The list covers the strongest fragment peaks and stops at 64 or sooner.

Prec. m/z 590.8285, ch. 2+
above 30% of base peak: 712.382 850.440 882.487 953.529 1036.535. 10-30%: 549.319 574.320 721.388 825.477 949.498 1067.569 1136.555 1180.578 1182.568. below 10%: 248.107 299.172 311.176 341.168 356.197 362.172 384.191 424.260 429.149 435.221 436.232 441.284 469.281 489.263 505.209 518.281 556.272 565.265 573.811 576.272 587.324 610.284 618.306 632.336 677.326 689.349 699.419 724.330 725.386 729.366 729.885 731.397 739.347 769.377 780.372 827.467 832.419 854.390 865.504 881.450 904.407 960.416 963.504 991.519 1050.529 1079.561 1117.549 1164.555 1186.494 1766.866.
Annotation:
436.232,y3 +FNR
549.319,y4 +I
712.382,y5 +Y
825.477,y6 +I
882.487,y7 +G
953.529,y8 +A
1067.569,y9 +N
299.172,b3 +INA
356.197,b4 +G
469.281,b5 +I
632.336,b6 +Y
1050.529,y9-NH3
441.284,a5
Match: INAGIYIFNR (99%)
Elemental formula: C55H85N15O14; Theoretical neutral mass: 1179.6400 Da; Error: +2.0 ppm; Share of listed intensity explained: 45%; Cleavages seen: 7 of 9; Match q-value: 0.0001; Neutral mass: 1179.642 Da; Order not fixed by the main ion series: F8-R10

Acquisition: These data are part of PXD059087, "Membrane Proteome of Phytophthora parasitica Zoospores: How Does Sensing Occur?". Sampled organism(s): Phytophthora nicotianae. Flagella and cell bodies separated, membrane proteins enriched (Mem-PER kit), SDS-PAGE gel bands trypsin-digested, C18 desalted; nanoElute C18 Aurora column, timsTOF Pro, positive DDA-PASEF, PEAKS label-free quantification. Sample details: material: zoospore flagella membrane fraction; time: zoospore stage; medium: V8 liquid medium, then 2% water agar for 7 days, zoospores released in water; extract: membrane-enriched (Mem-PER), SDS-PAGE gel band in-gel tryptic digest. The digesting enzyme was trypsin. Data were collected on timsTOF Pro.